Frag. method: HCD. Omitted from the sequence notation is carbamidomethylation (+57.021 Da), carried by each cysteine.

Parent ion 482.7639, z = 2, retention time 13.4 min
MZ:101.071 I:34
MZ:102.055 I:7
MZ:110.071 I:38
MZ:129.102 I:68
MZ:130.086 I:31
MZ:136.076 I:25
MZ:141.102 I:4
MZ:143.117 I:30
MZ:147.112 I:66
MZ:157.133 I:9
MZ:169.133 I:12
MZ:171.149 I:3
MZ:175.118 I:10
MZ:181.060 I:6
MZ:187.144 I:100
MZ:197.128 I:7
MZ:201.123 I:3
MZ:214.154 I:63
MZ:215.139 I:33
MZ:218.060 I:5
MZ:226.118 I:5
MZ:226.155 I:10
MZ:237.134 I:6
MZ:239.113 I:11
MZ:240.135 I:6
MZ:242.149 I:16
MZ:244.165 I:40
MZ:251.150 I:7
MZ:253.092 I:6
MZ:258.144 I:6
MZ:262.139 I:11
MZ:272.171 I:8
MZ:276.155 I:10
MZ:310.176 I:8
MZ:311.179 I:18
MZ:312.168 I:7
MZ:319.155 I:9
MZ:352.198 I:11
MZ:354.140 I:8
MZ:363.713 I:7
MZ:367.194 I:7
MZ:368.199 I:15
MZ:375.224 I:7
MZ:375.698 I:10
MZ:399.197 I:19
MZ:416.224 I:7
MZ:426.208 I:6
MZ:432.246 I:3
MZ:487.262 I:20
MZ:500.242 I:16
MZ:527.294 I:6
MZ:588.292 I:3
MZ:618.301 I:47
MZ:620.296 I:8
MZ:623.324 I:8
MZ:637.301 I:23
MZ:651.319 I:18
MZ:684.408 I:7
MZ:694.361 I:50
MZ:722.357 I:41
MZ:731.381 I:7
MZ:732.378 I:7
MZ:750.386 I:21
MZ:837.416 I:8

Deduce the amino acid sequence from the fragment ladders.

The neutral mass calculated from the precursor m/z 482.7639 and charge 2+ is 963.513 Da.

Reading the y ions from the C-terminus, with water plus a proton (19.018) as the start:
y1 147.112: +128.094 = K
y2 262.139: +115.027 = D
y3 399.197: +137.058 = H
y4 500.242: +101.045 = T
y5 637.301: +137.059 = H
y6 750.386: +113.085 = L/I
From the final y ion to the whole peptide (MH+): 214.13 = a gap consistent with L/I + T

Reading, N- to C-terminus: [214.13]LHTHDK (unresolved stretches are given as masses). Mass does not tell L from I, so L stands for either.

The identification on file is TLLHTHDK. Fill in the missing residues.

214.13: TL, 214.132 by calculation
Whole peptide: calculated 963.514 Da, measured 963.513.

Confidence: 99%
Identified fragments: y_1 at 147.112 | y_2 at 262.139 | y_3 at 399.197 | y_4 at 500.242 | y_5 at 637.301 | y_5++ at 319.155 | y_6 at 750.386 | y_6++ at 375.698 | b_2 at 215.139 | b_6++ at 352.198 | y_1-H2O at 129.102 | y_1-NH3 at 130.086 | y_6-H2O at 732.378 | b_2-H2O at 197.128 | a_2 at 187.144 | internal-THD at 354.140 | Imm-H at 110.071